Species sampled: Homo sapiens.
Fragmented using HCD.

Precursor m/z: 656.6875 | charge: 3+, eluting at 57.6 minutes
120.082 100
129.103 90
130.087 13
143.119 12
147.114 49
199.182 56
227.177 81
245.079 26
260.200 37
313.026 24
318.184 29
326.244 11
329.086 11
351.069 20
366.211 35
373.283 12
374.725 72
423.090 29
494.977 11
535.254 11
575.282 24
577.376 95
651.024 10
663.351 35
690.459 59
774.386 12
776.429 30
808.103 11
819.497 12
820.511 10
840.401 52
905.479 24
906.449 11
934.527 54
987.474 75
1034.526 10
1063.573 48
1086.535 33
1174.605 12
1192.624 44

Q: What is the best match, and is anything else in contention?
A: KDKSGFIEEDELGFILK (high, 99%)

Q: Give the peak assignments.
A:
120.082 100 imm F
129.103 90 y1-H2O
130.087 13 y1-NH3
143.119 12 ?
147.114 49 y1
199.182 56 int IL-CO
227.177 81 int IL
245.079 26 int ED
260.200 37 y2
313.026 24 ?
318.184 29 int GFI
326.244 11 ?
329.086 11 ?
351.069 20 ?
366.211 35 ?
373.283 12 y3
374.725 72 ?
423.090 29 ?
494.977 11 ?
535.254 11 ?
575.282 24 b10^2
577.376 95 y5
651.024 10 ?
663.351 35 b6
690.459 59 y6
774.386 12 ?
776.429 30 b7
808.103 11 ?
819.497 12 y7
820.511 10 ?
840.401 52 ?
905.479 24 b8
906.449 11 ?
934.527 54 y8
987.474 75 ?
1034.526 10 b9
1063.573 48 y9
1086.535 33 ?
1174.605 12 y10-H2O
1192.624 44 y10

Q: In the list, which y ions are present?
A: y1, y2, y3, y5, y6, y7, y8, y9 and y10.

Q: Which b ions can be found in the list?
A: b6, b7, b8, b9 and b10.